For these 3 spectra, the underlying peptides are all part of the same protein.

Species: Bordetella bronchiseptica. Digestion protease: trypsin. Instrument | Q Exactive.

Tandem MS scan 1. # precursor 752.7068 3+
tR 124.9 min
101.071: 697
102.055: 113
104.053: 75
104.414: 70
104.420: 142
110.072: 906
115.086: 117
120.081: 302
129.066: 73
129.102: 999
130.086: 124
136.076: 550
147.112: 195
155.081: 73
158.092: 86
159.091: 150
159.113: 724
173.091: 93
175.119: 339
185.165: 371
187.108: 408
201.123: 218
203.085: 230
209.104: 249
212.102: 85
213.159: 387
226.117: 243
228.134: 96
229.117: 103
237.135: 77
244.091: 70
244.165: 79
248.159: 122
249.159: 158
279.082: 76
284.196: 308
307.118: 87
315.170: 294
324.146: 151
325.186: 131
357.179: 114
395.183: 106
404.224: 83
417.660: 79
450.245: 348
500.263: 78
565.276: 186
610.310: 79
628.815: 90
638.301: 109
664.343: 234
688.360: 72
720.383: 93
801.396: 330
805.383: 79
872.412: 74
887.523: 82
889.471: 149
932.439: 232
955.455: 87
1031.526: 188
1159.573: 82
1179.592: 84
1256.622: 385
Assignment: SVQWHAYKPQVMHVDFQR (99%)
Peak labels: 101.071 imm. Q, 104.053 imm. M, 110.072 imm. H, 120.081 imm. F, 136.076 imm. Y, 158.092 y1-NH3, 159.091 imm. W, 159.113 a2, 175.119 y1, 187.108 b2, 209.104 int HA, 226.117 int PQ, 228.134 int VQ, 237.135 int HV, 315.170 b3, 324.146 int WH, 325.186 int PQV, 395.183 int WHA, 450.245 y3, 500.263 int HAYK, 565.276 y4, 610.310 a5, 628.815 y10++, 638.301 b5, 664.343 y5, 801.396 y6, 872.412 b7, 932.439 y7, 1031.526 y8, 1159.573 y9, 1256.622 y10

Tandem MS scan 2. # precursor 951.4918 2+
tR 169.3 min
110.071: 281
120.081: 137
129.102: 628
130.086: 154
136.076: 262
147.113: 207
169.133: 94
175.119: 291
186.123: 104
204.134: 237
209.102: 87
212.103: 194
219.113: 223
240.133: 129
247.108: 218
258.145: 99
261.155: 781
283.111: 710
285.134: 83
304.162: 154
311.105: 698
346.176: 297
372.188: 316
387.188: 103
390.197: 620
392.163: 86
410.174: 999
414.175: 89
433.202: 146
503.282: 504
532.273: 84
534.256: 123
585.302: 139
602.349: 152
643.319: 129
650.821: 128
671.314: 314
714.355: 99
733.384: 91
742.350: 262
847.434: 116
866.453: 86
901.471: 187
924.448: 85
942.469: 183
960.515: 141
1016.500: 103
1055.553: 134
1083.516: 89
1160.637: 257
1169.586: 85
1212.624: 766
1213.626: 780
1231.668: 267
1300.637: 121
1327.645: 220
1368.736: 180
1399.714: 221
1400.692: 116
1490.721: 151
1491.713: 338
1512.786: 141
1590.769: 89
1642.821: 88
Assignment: KEEFHASILNMVIEGGK (99%)
Peak labels: 110.071 imm. H, 120.081 imm. F, 129.102 y1-H2O, 130.086 y1-NH3, 147.113 y1, 186.123 y2-H2O, 204.134 y2, 209.102 int HA, 240.133 b2-H2O, 258.145 b2, 261.155 y3, 285.134 int FH, 372.188 y4-H2O, 387.188 b3, 390.197 y4, 414.175 int EFH, 503.282 y5, 534.256 b4, 585.302 b10++, 602.349 y6, 643.319 a5, 650.821 b11++, 671.314 b5, 714.355 a6, 733.384 y7, 742.350 b6, 847.434 y8, 924.448 b8-H2O, 942.469 b8, 960.515 y9, 1055.553 b9, 1160.637 y11, 1169.586 b10, 1231.668 y12, 1300.637 b11, 1368.736 y13, 1399.714 b12, 1512.786 b13
Probably mixed in: M[Oxidation]YVYDPVDQQLVEER/2 at m/z 950.44, with 175.119 y1, 304.162 y2, 311.105 b2, 410.174 b3, 433.202 y3, 532.273 y4, 901.471 y7, 1016.500 y8, 1212.624 y10, 1327.645 y11

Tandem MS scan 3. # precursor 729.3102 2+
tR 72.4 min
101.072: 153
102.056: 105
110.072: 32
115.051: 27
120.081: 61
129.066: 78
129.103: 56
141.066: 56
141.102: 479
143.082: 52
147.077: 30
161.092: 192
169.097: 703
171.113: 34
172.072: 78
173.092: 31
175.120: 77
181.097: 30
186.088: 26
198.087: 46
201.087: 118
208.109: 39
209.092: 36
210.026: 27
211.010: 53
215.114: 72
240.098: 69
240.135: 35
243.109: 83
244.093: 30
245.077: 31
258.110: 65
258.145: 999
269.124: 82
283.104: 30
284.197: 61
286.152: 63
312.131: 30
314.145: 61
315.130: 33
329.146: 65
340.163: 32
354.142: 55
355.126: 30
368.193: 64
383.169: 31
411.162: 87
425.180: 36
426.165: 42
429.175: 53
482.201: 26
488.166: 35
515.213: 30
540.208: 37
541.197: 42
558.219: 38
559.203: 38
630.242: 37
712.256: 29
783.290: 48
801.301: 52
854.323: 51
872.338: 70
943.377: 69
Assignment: GGGAADEGDAAAEQPAA (99%)
Peak labels: 101.072 imm. Q, 102.056 imm. E, 115.051 b2, 143.082 y2-H2O, 161.092 y2, 172.072 b3, 186.088 int GGA, 215.114 a4, 240.135 y3-H2O, 243.109 b4, 244.093 int GDA, 258.110 int AAD, 258.145 y3, 286.152 a5, 314.145 b5, 315.130 int GAAD, 329.146 int AEQ, 368.193 y4-H2O, 411.162 b6-H2O, 429.175 b6, 540.208 b7-H2O, 558.219 b7, 712.256 b9-H2O, 783.290 b10-H2O, 801.301 b10, 854.323 b11-H2O, 872.338 b11, 943.377 b12

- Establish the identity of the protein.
  Large ribosomal subunit protein bL25 (rplY, Q7WNY3).

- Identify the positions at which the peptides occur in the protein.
  KEEFHASILNMVIEGGK (52-68), SVQWHAYKPQVMHVDFQR (76-93), GGGAADEGDAAAEQPAA (188-204).

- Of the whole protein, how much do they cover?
  Residues covered: 52; residues in the protein: 204; coverage: 25%.